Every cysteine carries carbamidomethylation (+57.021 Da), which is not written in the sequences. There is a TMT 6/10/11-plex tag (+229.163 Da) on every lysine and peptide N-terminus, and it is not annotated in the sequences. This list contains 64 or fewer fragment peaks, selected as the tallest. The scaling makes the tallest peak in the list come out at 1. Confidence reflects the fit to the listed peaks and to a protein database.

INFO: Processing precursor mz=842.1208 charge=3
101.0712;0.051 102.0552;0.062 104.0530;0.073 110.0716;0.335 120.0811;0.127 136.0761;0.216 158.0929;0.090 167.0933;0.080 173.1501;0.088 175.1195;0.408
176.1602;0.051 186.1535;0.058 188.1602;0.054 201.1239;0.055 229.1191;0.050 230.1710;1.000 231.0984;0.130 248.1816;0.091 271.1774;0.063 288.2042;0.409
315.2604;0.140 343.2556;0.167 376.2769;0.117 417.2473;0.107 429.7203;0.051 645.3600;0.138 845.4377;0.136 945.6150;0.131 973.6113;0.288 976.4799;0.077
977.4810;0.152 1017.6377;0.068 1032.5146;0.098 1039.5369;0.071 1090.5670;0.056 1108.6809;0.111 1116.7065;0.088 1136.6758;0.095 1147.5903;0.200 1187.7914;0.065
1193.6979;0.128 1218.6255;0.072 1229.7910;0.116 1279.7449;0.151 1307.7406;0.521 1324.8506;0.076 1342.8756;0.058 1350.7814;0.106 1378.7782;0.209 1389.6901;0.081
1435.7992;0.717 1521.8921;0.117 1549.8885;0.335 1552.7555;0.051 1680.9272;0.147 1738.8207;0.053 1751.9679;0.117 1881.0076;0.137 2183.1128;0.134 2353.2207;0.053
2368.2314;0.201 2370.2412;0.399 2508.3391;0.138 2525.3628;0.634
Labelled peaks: y1+ +R = 175.12; y2+ +L = 288.20; y3+ +E = 417.25; y5+ +VE = 645.36; y7+ +AE = 845.44; y8+ +M = 976.48; b1+ +I = 343.26; b5+ = 973.61; b6+ +Y = 1136.68; b7+ +G = 1193.70; b8+ +N = 1307.74; b9+ +A = 1378.78; b10+ +G = 1435.80; y1-NH3+ = 158.09; y2-NH3+ = 271.18; y17-NH3++ = 1039.54; a1+ = 315.26; a5+ = 945.62; a6+ = 1108.68; a8+ = 1279.74; a9+ = 1350.78; imm(E) = 102.06; imm(M) = 104.05; imm(Y) = 136.08; tag ion = 230.17
What it could be:
* ISKGEYGNAGIMAEVEELR (99%)
Elemental formula: C104[13C]8H184N26[15N]2O35S; Calculated mass: 2523.3409 Da; Error: -0.1 ppm; Matched intensity: 53%; Bond coverage: 13 of 18; Organism: Homo sapiens; Neutral mass: 2523.341 Da

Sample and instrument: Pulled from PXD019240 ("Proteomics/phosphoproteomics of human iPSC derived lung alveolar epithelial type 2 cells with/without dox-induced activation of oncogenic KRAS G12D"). The sample under study is from Homo sapiens. Sample details: strain: iPSC line with NKX2-1 GFP and SFTPC tdTomato reporters; material: iPSC-derived alveolar epithelial type 2 cells; genotype: doxycycline-inducible KRAS G12D in AAVS1; extract: whole proteome; tmt mix: doxycycline vs vehicle. Proteins were digested with trypsin. The data come from Q Exactive HF-X. The peak lists were processed by MaxQuant, which moves fragments of known charge to their 1+ m/z.